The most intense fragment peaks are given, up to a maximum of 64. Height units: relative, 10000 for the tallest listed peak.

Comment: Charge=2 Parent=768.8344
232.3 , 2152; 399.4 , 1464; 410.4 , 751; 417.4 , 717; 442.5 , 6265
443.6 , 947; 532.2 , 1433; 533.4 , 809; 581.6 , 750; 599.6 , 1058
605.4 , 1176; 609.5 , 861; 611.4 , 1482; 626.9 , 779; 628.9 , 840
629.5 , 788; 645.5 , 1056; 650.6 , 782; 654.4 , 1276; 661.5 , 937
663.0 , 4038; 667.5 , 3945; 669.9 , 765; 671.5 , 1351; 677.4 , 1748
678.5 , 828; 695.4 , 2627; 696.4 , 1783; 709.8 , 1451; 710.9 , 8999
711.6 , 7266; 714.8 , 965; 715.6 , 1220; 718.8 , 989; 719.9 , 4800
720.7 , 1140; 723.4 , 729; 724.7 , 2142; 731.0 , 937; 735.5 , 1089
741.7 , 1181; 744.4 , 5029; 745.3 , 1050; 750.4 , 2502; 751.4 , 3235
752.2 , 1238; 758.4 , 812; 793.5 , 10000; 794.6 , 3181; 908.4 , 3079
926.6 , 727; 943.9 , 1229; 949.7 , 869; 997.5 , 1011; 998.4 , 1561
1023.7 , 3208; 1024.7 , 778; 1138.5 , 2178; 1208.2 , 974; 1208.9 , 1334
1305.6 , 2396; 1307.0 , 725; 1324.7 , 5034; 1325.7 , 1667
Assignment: VLGEDDDPSS[Phospho]PIGR, 90% / VLGEDDDPS[Phospho]SPIGR, 10%
Formula: C60H98N17O28P | Intensity explained: 49% | Order not fixed by the main ion series: V1-L2, G3-E4, P8-S9, P11-I12, G13-R14
Peak identities (top candidate):
ion	m/z
y(2)	232.3
b(4)	399.4
y(4)	442.5
y(4) isotope	443.6
y(5)	609.5
b(6)-H2O	611.4
b(6)	629.5
y(12)²⁺	663.0
y(7)-H3PO4	695.4
prec-H3PO4²⁺	719.9
b(7)	744.4
b(7) isotope	745.3
y(7)	793.5
y(7) isotope	794.6
y(8)	908.4
b(10)-H3PO4	997.5
y(9)	1023.7
y(9) isotope	1024.7
y(10)	1138.5
b(12)	1305.6
y(12)	1324.7
y(12) isotope	1325.7

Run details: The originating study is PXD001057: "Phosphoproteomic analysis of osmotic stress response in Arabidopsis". Organism: Arabidopsis thaliana. Sample details: strain: Columbia-0; genotype: wild type; time: 10 d growth, 5 min treatment; medium: modified Murashige and Skoog liquid medium with 1% sucrose; extract: soluble fraction, phosphopeptides enriched by TiO2; fraction: SCX fraction 5. Instrument: LTQ Orbitrap. Fragment tolerance: 0.5 m/z.